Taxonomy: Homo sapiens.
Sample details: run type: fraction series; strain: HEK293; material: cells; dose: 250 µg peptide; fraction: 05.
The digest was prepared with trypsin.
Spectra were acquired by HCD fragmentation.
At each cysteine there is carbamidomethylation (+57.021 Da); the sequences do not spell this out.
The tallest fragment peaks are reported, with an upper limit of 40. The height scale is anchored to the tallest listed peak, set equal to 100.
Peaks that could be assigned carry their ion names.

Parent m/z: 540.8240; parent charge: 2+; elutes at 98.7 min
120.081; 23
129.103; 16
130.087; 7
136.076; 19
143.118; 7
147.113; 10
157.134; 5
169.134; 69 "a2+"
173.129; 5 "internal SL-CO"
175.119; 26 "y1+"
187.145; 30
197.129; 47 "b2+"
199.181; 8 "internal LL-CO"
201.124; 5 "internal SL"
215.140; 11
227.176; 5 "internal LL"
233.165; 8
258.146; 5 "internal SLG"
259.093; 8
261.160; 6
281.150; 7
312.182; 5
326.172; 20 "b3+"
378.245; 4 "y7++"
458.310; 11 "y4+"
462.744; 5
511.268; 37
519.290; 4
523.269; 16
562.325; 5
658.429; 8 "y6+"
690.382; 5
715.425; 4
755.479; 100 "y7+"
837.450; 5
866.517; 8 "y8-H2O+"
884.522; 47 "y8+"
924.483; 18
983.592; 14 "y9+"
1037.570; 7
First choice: PVEPSLGLLR
Match confidence: 0.99
Alternative assignments: -
Modifications: none; Formula: C49H85N13O14; Calculated mass: 1079.6339 Da; Precursor error: -0.4 ppm; Explained intensity: 59%; From protein: PHD and RING finger domain-containing protein 1 (PHRF1, Q9P1Y6); Protein's organism: Homo sapiens; Neutral mass: 1079.633 Da